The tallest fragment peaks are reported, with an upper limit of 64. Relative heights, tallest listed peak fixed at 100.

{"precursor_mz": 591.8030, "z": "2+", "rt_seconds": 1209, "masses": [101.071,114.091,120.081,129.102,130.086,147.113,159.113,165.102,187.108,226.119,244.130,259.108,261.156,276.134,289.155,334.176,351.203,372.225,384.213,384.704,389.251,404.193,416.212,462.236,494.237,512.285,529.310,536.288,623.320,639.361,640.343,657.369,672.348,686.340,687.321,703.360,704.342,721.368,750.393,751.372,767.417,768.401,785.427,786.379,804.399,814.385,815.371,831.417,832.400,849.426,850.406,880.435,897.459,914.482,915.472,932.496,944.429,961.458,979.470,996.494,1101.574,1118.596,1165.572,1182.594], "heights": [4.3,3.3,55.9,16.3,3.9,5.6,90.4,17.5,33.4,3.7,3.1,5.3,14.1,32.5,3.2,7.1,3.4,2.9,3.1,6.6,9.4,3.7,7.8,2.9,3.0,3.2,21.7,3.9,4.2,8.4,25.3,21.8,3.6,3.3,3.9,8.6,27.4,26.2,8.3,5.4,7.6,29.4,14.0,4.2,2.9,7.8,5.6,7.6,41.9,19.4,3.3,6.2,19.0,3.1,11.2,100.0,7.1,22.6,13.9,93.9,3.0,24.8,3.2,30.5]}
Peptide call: SVFQQGM[+15.9949]KNK
Match confidence: very high
Lower-ranked matches: n/a
Calculated monoisotopic mass: 1181.5863 Da
Explained intensity: 70%
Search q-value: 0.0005
Neutral mass: 1181.591 Da
Order taken from the database: S1-V2, Q5-G6
What each peak is:
ion	m/z
y1	147.113
y2	261.156
y3	389.251
y4	536.288
y6	721.368
y7	849.426
y8	996.494
b2	187.108
b3	334.176
b4	462.236
y1-H2O	129.102
y1-NH3	130.086
y2-NH3	244.130
y3-NH3	372.225
y5-CH4SO	529.310
y6-CH4SO	657.369
y6-NH3	704.342
y7-CH4SO	785.427
y7-NH3	832.400
y8-CH4SO	932.496
y8-NH3	979.470
a2	159.113
precursor	1182.594
FQ internal	276.134
FQQ internal	404.193
immonium Q	101.071
immonium F	120.081

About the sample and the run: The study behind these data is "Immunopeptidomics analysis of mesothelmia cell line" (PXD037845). The sample was sourced from Homo sapiens. No protease digestion was performed before the peptides were measured. Recorded on Orbitrap Fusion.